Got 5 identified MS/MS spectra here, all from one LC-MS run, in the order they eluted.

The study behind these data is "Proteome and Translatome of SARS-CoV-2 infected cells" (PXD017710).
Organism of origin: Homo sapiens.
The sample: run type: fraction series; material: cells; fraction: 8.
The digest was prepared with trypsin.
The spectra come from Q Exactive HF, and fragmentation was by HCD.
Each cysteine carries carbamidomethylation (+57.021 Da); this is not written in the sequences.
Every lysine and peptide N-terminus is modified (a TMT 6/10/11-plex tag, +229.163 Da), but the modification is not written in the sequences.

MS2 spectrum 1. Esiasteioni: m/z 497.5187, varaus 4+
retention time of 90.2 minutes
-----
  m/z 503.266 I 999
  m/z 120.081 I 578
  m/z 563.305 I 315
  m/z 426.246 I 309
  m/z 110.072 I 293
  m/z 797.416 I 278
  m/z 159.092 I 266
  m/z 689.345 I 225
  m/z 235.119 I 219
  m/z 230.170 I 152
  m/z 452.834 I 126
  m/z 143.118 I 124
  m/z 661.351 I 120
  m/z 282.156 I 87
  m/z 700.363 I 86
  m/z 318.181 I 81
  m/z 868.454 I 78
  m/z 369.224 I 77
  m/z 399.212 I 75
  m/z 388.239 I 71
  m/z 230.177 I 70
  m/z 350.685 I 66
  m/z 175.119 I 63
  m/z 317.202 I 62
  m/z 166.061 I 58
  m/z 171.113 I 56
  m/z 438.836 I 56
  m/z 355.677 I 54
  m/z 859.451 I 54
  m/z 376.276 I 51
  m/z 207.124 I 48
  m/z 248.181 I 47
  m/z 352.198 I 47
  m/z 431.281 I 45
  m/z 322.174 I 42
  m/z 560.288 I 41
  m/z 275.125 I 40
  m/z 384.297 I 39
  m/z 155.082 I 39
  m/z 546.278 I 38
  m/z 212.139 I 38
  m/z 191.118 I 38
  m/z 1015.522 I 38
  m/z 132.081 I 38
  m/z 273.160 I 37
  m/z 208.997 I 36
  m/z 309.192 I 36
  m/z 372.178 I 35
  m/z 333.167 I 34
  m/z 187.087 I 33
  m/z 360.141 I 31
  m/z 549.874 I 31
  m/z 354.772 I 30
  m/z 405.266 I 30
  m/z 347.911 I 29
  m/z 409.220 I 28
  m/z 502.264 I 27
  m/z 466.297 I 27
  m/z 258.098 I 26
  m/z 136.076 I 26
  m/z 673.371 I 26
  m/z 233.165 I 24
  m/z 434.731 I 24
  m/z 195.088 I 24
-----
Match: SADWLGLFAPHHGPPR [0.99]
Modifications: only the fixed ones; Bonds covered: 13 of 15; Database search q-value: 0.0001; From protein: Acyl-coenzyme A diphosphatase NUDT19 (NUDT19, A8MXV4); Protein's organism: Homo sapiens
Peaks accounted for:
-----
  m/z 503.266 I 999 [b3]
  m/z 120.081 I 578 [immonium F]
  m/z 563.305 I 315 [y5]
  m/z 426.246 I 309 [y4]
  m/z 110.072 I 293 [immonium H]
  m/z 797.416 I 278 [y7]
  m/z 159.092 I 266 [immonium W]
  m/z 689.345 I 225 [b4]
  m/z 235.119 I 219 [int. PH]
  m/z 230.170 I 152 [intact tag]
  m/z 452.834 I 126 [?]
  m/z 143.118 I 124 [int. LG-CO]
  m/z 661.351 I 120 [a4]
  m/z 282.156 I 87 [y5^2]
  m/z 700.363 I 86 [y6]
  m/z 318.181 I 81 [int. GLF]
  m/z 868.454 I 78 [y8]
  m/z 369.224 I 77 [y3]
  m/z 399.212 I 75 [y7^2]
  m/z 388.239 I 71 [b2]
  m/z 230.177 I 70 [?]
  m/z 350.685 I 66 [y6^2]
  m/z 175.119 I 63 [y1]
  m/z 317.202 I 62 [b1]
  m/z 166.061 I 58 [?]
  m/z 171.113 I 56 [int. LG]
  m/z 438.836 I 56 [?]
  m/z 355.677 I 54 [?]
  m/z 859.451 I 54 [b6]
  m/z 376.276 I 51 [?]
  m/z 207.124 I 48 [int. PH-CO]
  m/z 248.181 I 47 [?]
  m/z 352.198 I 47 [y3-NH3]
  m/z 431.281 I 45 [?]
  m/z 322.174 I 42 [?]
  m/z 560.288 I 41 [?]
  m/z 275.125 I 40 [int. HH]
  m/z 384.297 I 39 [?]
  m/z 155.082 I 39 [int. GP]
  m/z 546.278 I 38 [y5-NH3]
  m/z 212.139 I 38 [?]
  m/z 191.118 I 38 [?]
  m/z 1015.522 I 38 [y9]
  m/z 132.081 I 38 [?]
  m/z 273.160 I 37 [?]
  m/z 208.997 I 36 [?]
  m/z 309.192 I 36 [?]
  m/z 372.178 I 35 [int. PHH]
  m/z 333.167 I 34 [?]
  m/z 187.087 I 33 [?]
  m/z 360.141 I 31 [?]
  m/z 549.874 I 31 [?]
  m/z 354.772 I 30 [?]
  m/z 405.266 I 30 [?]
  m/z 347.911 I 29 [?]
  m/z 409.220 I 28 [y4-NH3]
  m/z 502.264 I 27 [?]
  m/z 466.297 I 27 [?]
  m/z 258.098 I 26 [?]
  m/z 136.076 I 26 [?]
  m/z 673.371 I 26 [?]
  m/z 233.165 I 24 [?]
  m/z 434.731 I 24 [y8^2]
  m/z 195.088 I 24 [int. HG]
-----

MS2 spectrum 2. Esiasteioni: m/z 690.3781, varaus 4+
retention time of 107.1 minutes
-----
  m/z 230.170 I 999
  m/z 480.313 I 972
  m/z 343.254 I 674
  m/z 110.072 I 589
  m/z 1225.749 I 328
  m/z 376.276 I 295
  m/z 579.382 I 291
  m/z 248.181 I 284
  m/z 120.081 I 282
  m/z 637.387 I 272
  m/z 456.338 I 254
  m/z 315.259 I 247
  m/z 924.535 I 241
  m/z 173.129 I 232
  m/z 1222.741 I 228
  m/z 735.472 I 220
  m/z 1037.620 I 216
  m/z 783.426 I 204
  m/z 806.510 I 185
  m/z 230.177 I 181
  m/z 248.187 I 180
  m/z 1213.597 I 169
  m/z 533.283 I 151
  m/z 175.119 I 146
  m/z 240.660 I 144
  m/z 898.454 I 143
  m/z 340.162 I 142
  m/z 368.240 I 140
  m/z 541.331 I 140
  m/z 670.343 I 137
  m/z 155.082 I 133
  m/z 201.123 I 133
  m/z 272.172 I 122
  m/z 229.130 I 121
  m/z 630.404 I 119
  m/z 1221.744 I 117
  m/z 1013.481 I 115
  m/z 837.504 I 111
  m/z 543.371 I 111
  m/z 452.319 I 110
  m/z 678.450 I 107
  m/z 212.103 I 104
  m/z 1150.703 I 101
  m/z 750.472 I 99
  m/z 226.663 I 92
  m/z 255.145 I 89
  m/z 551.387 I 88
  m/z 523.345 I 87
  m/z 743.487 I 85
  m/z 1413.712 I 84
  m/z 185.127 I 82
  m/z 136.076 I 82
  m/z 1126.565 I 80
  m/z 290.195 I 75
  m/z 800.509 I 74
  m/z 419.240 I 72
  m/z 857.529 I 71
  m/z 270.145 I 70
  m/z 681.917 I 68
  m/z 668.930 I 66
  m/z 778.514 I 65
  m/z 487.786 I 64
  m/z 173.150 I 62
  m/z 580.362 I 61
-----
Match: LHVVGAPGGQSLSLSLDDLHNFPR [0.99]
Modifications: only the fixed ones; Bonds covered: 17 of 23; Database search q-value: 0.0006; From protein: Sulfite oxidase, mitochondrial (SUOX, P51687); Protein's organism: Homo sapiens
Peaks accounted for:
-----
  m/z 230.170 I 999 [intact tag]
  m/z 480.313 I 972 [b2]
  m/z 343.254 I 674 [b1]
  m/z 110.072 I 589 [immonium H]
  m/z 1225.749 I 328 [?]
  m/z 376.276 I 295 [?]
  m/z 579.382 I 291 [b3]
  m/z 248.181 I 284 [?]
  m/z 120.081 I 282 [immonium F]
  m/z 637.387 I 272 [?]
  m/z 456.338 I 254 [?]
  m/z 315.259 I 247 [a1]
  m/z 924.535 I 241 [?]
  m/z 173.129 I 232 [int. SL-CO]
  m/z 1222.741 I 228 [?]
  m/z 735.472 I 220 [b5]
  m/z 1037.620 I 216 [?]
  m/z 783.426 I 204 [y6]
  m/z 806.510 I 185 [b6]
  m/z 230.177 I 181 [?]
  m/z 248.187 I 180 [?]
  m/z 1213.597 I 169 [y10]
  m/z 533.283 I 151 [y4]
  m/z 175.119 I 146 [y1]
  m/z 240.660 I 144 [b2^2]
  m/z 898.454 I 143 [y7]
  m/z 340.162 I 142 [int. PGGQ]
  m/z 368.240 I 140 [b5^2]
  m/z 541.331 I 140 [?]
  m/z 670.343 I 137 [y5]
  m/z 155.082 I 133 [int. PG]
  m/z 201.123 I 133 [int. SL]
  m/z 272.172 I 122 [y2]
  m/z 229.130 I 121 [?]
  m/z 630.404 I 119 [?]
  m/z 1221.744 I 117 [?]
  m/z 1013.481 I 115 [y8]
  m/z 837.504 I 111 [?]
  m/z 543.371 I 111 [?]
  m/z 452.319 I 110 [a2]
  m/z 678.450 I 107 [b4]
  m/z 212.103 I 104 [int. PGG]
  m/z 1150.703 I 101 [?]
  m/z 750.472 I 99 [?]
  m/z 226.663 I 92 [?]
  m/z 255.145 I 89 [y2-NH3]
  m/z 551.387 I 88 [a3]
  m/z 523.345 I 87 [?]
  m/z 743.487 I 85 [?]
  m/z 1413.712 I 84 [y12]
  m/z 185.127 I 82 [?]
  m/z 136.076 I 82 [?]
  m/z 1126.565 I 80 [y9]
  m/z 290.195 I 75 [b3^2]
  m/z 800.509 I 74 [?]
  m/z 419.240 I 72 [y3]
  m/z 857.529 I 71 [?]
  m/z 270.145 I 70 [?]
  m/z 681.917 I 68 [?]
  m/z 668.930 I 66 [?]
  m/z 778.514 I 65 [a6]
  m/z 487.786 I 64 [?]
  m/z 173.150 I 62 [?]
  m/z 580.362 I 61 [?]
-----
Looks chimeric with: LLSSLGGFK, 2+, precursor 690.44. Ions: y1 376.276, b2 456.338, y2 523.345, b3 543.371, y3 580.362, b4 630.404, y4 637.387, b5 743.487, y5 750.472, b6 800.509, y6 837.504, b7 857.529, y7 924.535, y8 1037.620

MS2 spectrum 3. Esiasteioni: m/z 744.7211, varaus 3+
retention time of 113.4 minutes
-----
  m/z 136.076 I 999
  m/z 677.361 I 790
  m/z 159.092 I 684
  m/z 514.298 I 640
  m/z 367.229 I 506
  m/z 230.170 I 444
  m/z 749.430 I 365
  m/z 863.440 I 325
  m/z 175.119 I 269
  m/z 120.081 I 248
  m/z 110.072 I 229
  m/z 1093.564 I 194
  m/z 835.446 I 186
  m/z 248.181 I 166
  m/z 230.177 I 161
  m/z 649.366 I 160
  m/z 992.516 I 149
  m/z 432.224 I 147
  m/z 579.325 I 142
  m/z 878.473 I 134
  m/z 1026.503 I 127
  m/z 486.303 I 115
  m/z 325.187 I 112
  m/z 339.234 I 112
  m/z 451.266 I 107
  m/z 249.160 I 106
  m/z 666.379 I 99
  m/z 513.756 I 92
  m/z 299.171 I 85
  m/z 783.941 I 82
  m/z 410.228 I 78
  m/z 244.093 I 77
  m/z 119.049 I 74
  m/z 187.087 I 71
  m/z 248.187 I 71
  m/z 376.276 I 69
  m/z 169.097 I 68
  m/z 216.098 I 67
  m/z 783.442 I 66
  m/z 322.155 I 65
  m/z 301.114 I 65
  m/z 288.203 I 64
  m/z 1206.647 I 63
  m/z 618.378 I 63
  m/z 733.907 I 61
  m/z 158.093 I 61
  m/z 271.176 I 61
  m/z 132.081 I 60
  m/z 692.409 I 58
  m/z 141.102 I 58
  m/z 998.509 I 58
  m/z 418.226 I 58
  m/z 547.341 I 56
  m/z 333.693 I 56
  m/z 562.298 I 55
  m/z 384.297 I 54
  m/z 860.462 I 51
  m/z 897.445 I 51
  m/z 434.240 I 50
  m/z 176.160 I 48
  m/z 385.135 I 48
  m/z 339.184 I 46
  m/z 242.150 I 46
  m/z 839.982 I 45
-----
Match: HFYWYLTNEGIQYLR [0.99]
Modifications: only the fixed ones; Bonds covered: 14 of 14; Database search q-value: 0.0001; From protein: Small ribosomal subunit protein eS10 (RPS10, P46783); Protein's organism: Homo sapiens
Peaks accounted for:
-----
  m/z 136.076 I 999 [immonium Y]
  m/z 677.361 I 790 [b3]
  m/z 159.092 I 684 [immonium W]
  m/z 514.298 I 640 [b2]
  m/z 367.229 I 506 [b1]
  m/z 230.170 I 444 [intact tag]
  m/z 749.430 I 365 [y6]
  m/z 863.440 I 325 [b4]
  m/z 175.119 I 269 [y1]
  m/z 120.081 I 248 [immonium F]
  m/z 110.072 I 229 [immonium H]
  m/z 1093.564 I 194 [y9]
  m/z 835.446 I 186 [a4]
  m/z 248.181 I 166 [?]
  m/z 230.177 I 161 [?]
  m/z 649.366 I 160 [a3]
  m/z 992.516 I 149 [y8]
  m/z 432.224 I 147 [b4^2]
  m/z 579.325 I 142 [y4]
  m/z 878.473 I 134 [y7]
  m/z 1026.503 I 127 [b5]
  m/z 486.303 I 115 [a2]
  m/z 325.187 I 112 [?]
  m/z 339.234 I 112 [a1]
  m/z 451.266 I 107 [y3]
  m/z 249.160 I 106 [?]
  m/z 666.379 I 99 [?]
  m/z 513.756 I 92 [b5^2]
  m/z 299.171 I 85 [int. GIQ]
  m/z 783.941 I 82 [?]
  m/z 410.228 I 78 [?]
  m/z 244.093 I 77 [int. NE]
  m/z 119.049 I 74 [?]
  m/z 187.087 I 71 [?]
  m/z 248.187 I 71 [?]
  m/z 376.276 I 69 [?]
  m/z 169.097 I 68 [?]
  m/z 216.098 I 67 [int. TN]
  m/z 783.442 I 66 [?]
  m/z 322.155 I 65 [?]
  m/z 301.114 I 65 [int. NEG]
  m/z 288.203 I 64 [y2]
  m/z 1206.647 I 63 [y10]
  m/z 618.378 I 63 [?]
  m/z 733.907 I 61 [?]
  m/z 158.093 I 61 [y1-NH3]
  m/z 271.176 I 61 [y2-NH3]
  m/z 132.081 I 60 [?]
  m/z 692.409 I 58 [y5]
  m/z 141.102 I 58 [?]
  m/z 998.509 I 58 [a5]
  m/z 418.226 I 58 [?]
  m/z 547.341 I 56 [?]
  m/z 333.693 I 56 [?]
  m/z 562.298 I 55 [y4-NH3]
  m/z 384.297 I 54 [?]
  m/z 860.462 I 51 [y7-H2O]
  m/z 897.445 I 51 [?]
  m/z 434.240 I 50 [y3-NH3]
  m/z 176.160 I 48 [?]
  m/z 385.135 I 48 [?]
  m/z 339.184 I 46 [b3^2]
  m/z 242.150 I 46 [int. IQ]
  m/z 839.982 I 45 [?]
-----

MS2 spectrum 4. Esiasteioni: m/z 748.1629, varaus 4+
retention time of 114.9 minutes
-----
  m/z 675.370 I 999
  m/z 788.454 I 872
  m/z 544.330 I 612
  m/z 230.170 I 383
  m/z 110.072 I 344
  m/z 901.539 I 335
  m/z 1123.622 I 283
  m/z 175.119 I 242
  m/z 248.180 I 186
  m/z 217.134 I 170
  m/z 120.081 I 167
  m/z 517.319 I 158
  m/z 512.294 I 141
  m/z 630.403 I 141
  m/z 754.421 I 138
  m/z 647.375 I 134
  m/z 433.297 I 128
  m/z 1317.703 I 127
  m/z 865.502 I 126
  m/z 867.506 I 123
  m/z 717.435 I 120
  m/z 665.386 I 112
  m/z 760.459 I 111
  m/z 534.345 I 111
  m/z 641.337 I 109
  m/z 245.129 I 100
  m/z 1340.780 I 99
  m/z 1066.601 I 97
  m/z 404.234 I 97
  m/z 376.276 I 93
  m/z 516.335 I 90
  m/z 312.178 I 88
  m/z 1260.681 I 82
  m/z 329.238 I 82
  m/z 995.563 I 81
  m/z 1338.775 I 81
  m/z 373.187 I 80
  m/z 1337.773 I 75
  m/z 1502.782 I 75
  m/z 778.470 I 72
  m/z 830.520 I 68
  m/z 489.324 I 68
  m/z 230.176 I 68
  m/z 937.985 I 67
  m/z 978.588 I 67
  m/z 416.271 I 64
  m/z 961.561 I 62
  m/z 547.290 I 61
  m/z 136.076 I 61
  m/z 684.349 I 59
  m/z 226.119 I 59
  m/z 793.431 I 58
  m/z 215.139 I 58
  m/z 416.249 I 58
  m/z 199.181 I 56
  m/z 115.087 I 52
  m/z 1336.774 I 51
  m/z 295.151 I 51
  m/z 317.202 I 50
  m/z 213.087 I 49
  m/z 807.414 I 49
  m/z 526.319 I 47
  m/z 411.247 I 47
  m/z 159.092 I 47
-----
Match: VSQMLILTPFQGQGHGAQLLETVHR [0.99]
Modifications: only the fixed ones; Bonds covered: 20 of 24; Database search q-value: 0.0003; From protein: Histone acetyltransferase type B catalytic subunit (HAT1, O14929); Protein's organism: Homo sapiens
Peaks accounted for:
-----
  m/z 675.370 I 999 [b4]
  m/z 788.454 I 872 [b5]
  m/z 544.330 I 612 [b3]
  m/z 230.170 I 383 [intact tag]
  m/z 110.072 I 344 [immonium H]
  m/z 901.539 I 335 [b6]
  m/z 1123.622 I 283 [y10]
  m/z 175.119 I 242 [y1]
  m/z 248.180 I 186 [?]
  m/z 217.134 I 170 [int. PF-CO]
  m/z 120.081 I 167 [immonium F]
  m/z 517.319 I 158 [?]
  m/z 512.294 I 141 [y4]
  m/z 630.403 I 141 [?]
  m/z 754.421 I 138 [y6]
  m/z 647.375 I 134 [a4]
  m/z 433.297 I 128 [?]
  m/z 1317.703 I 127 [y12]
  m/z 865.502 I 126 [?]
  m/z 867.506 I 123 [y7]
  m/z 717.435 I 120 [?]
  m/z 665.386 I 112 [?]
  m/z 760.459 I 111 [a5]
  m/z 534.345 I 111 [?]
  m/z 641.337 I 109 [y5]
  m/z 245.129 I 100 [int. PF]
  m/z 1340.780 I 99 [?]
  m/z 1066.601 I 97 [y9]
  m/z 404.234 I 97 [?]
  m/z 376.276 I 93 [?]
  m/z 516.335 I 90 [a3]
  m/z 312.178 I 88 [y2]
  m/z 1260.681 I 82 [y11]
  m/z 329.238 I 82 [b1]
  m/z 995.563 I 81 [y8]
  m/z 1338.775 I 81 [?]
  m/z 373.187 I 80 [int. QML]
  m/z 1337.773 I 75 [?]
  m/z 1502.782 I 75 [y14]
  m/z 778.470 I 72 [?]
  m/z 830.520 I 68 [?]
  m/z 489.324 I 68 [?]
  m/z 230.176 I 68 [?]
  m/z 937.985 I 67 [y17^2]
  m/z 978.588 I 67 [?]
  m/z 416.271 I 64 [b2]
  m/z 961.561 I 62 [?]
  m/z 547.290 I 61 [?]
  m/z 136.076 I 61 [?]
  m/z 684.349 I 59 [?]
  m/z 226.119 I 59 [?]
  m/z 793.431 I 58 [?]
  m/z 215.139 I 58 [int. LT]
  m/z 416.249 I 58 [?]
  m/z 199.181 I 56 [?]
  m/z 115.087 I 52 [?]
  m/z 1336.774 I 51 [?]
  m/z 295.151 I 51 [y2-NH3]
  m/z 317.202 I 50 [?]
  m/z 213.087 I 49 [?]
  m/z 807.414 I 49 [y15-NH3^2]
  m/z 526.319 I 47 [b3-H2O]
  m/z 411.247 I 47 [y3]
  m/z 159.092 I 47 [?]
-----

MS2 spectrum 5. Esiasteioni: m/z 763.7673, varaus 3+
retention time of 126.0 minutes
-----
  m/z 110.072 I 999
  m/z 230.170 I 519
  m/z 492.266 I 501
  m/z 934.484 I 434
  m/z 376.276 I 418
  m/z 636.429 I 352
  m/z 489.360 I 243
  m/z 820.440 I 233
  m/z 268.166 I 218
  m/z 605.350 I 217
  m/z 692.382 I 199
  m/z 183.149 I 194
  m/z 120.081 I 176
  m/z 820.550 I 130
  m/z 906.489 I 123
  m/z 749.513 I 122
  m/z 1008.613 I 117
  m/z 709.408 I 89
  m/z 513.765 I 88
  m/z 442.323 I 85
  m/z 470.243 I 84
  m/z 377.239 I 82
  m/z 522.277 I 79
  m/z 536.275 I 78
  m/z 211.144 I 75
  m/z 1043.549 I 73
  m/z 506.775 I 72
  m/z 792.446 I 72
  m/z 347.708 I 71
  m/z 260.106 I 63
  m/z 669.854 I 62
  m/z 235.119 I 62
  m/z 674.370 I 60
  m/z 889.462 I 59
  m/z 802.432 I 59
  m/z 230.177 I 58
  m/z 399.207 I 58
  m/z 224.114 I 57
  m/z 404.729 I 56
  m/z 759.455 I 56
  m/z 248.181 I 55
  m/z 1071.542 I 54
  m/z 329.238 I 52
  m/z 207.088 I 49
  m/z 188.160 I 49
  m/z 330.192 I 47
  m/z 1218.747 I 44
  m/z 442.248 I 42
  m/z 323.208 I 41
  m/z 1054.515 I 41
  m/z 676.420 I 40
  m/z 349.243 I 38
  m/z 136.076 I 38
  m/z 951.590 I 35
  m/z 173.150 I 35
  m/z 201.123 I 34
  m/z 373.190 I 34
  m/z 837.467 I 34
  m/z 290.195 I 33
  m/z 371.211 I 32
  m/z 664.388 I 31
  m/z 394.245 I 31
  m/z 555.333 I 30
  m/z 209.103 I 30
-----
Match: FDLSQNHPLGMAIFLK [0.99]
Modifications: only the fixed ones; Bonds covered: 14 of 15; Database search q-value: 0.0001; From protein: Fatty acid synthase (FASN, P49327); Protein's organism: Homo sapiens
Peaks accounted for:
-----
  m/z 110.072 I 999 [immonium H]
  m/z 230.170 I 519 [intact tag]
  m/z 492.266 I 501 [b2]
  m/z 934.484 I 434 [b6]
  m/z 376.276 I 418 [y1]
  m/z 636.429 I 352 [y3]
  m/z 489.360 I 243 [y2]
  m/z 820.440 I 233 [b5]
  m/z 268.166 I 218 [int. PLG]
  m/z 605.350 I 217 [b3]
  m/z 692.382 I 199 [b4]
  m/z 183.149 I 194 [int. PL-CO]
  m/z 120.081 I 176 [immonium F]
  m/z 820.550 I 130 [y5]
  m/z 906.489 I 123 [a6]
  m/z 749.513 I 122 [y4]
  m/z 1008.613 I 117 [y7]
  m/z 709.408 I 89 [?]
  m/z 513.765 I 88 [?]
  m/z 442.323 I 85 [?]
  m/z 470.243 I 84 [int. PLGMA]
  m/z 377.239 I 82 [b1]
  m/z 522.277 I 79 [?]
  m/z 536.275 I 78 [b7^2]
  m/z 211.144 I 75 [int. PL]
  m/z 1043.549 I 73 [a7]
  m/z 506.775 I 72 [?]
  m/z 792.446 I 72 [a5]
  m/z 347.708 I 71 [?]
  m/z 260.106 I 63 [int. GMA]
  m/z 669.854 I 62 [b10^2]
  m/z 235.119 I 62 [int. HP]
  m/z 674.370 I 60 [b4-H2O]
  m/z 889.462 I 59 [?]
  m/z 802.432 I 59 [b5-H2O]
  m/z 230.177 I 58 [?]
  m/z 399.207 I 58 [int. PLGM]
  m/z 224.114 I 57 [?]
  m/z 404.729 I 56 [?]
  m/z 759.455 I 56 [?]
  m/z 248.181 I 55 [?]
  m/z 1071.542 I 54 [b7]
  m/z 329.238 I 52 [?]
  m/z 207.088 I 49 [?]
  m/z 188.160 I 49 [?]
  m/z 330.192 I 47 [?]
  m/z 1218.747 I 44 [y9]
  m/z 442.248 I 42 [?]
  m/z 323.208 I 41 [?]
  m/z 1054.515 I 41 [b7-NH3]
  m/z 676.420 I 40 [?]
  m/z 349.243 I 38 [a1]
  m/z 136.076 I 38 [?]
  m/z 951.590 I 35 [y6]
  m/z 173.150 I 35 [?]
  m/z 201.123 I 34 [int. LS]
  m/z 373.190 I 34 [int. LGMA]
  m/z 837.467 I 34 [?]
  m/z 290.195 I 33 [?]
  m/z 371.211 I 32 [?]
  m/z 664.388 I 31 [a4]
  m/z 394.245 I 31 [?]
  m/z 555.333 I 30 [?]
  m/z 209.103 I 30 [?]
-----